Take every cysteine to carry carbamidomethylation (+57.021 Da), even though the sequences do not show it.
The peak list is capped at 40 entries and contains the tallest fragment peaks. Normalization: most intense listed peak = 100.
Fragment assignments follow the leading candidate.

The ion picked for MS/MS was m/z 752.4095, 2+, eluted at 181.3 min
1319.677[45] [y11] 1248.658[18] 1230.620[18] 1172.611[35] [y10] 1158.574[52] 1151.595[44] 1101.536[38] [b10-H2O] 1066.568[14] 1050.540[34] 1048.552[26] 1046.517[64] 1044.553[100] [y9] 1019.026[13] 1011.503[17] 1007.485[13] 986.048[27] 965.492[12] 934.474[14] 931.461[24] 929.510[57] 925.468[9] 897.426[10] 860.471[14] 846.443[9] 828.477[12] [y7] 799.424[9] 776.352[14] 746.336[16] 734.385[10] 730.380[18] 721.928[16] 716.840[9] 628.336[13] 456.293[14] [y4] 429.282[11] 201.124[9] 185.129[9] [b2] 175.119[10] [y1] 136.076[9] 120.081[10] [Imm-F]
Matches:
1. ALFQDTCLVAPLR, 90%
Formula: C67H110N18O19S
Calculated monoisotopic mass: 1502.7915 Da
Backbone bonds with an ion: 6 of 12
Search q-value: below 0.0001
Residues whose order the peaks leave open: A1-L2, D5-T6, C7-V9, A10-L12

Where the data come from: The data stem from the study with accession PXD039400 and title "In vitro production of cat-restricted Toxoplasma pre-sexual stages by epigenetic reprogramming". Species listed for the study: Homo sapiens and Toxoplasma gondii RH. Conditions of this sample: strain: RH AP2XII-1 mAID / AP2XI-2 mAID; material: infected human foreskin fibroblast cells; genotype: AP2XII-1 and AP2XI-2 conditional double knockdown (auxin-inducible degron); treatment: indole-3-acetic acid (AP2 depletion); time: 48 h; medium: DMEM with 10% fetal bovine serum. Proteins were proteolysed with trypsin. The mass spectrometer was Q Exactive HF.